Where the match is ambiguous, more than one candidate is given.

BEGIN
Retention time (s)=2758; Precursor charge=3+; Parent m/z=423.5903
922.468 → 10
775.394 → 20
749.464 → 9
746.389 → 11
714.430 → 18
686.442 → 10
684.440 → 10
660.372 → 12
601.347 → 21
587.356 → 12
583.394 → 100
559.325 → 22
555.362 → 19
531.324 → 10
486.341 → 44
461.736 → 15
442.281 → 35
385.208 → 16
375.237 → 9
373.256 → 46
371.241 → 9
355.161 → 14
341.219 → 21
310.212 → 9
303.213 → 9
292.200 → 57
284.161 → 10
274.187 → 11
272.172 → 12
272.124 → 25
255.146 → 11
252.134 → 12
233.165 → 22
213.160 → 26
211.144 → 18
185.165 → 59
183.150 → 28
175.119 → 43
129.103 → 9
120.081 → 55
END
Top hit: IVGDVTTPLVVR
Match probability: 99%
Chemical formula: C57H101N15O17 | Calculated mass: 1267.7500 Da | Error: -0.7 ppm | Share of listed intensity explained: 54% | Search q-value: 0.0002 | Species: Frankia alni | Order not fixed by the main ion series: I1-V2, G3-D4, V5-T6
Annotated peaks: 583.394: y5, 185.165: a2, 292.200: y5²⁺, 373.256: y3, 486.341: y4, 175.119: y1, 183.150: internal-PL-CO, 213.160: b2, 272.124: internal-VGD, 211.144: internal-PL, 385.208: b4, 274.187: y2, 684.440: y6, 310.212: internal-PLV
Likely also present: VRPTFLLAVPR/3 at m/z 423.60, with 272.172: y2, 371.241: y3, 442.281: y4, 555.362: y5, 601.347: b5, 714.430: b6

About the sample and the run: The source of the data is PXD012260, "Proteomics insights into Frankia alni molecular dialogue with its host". The sample analysed here came from Frankia alni ACN14a. Recorded for this sample: strain: ACN14a. Peptides were generated by digestion with trypsin. Instrument: Q Exactive.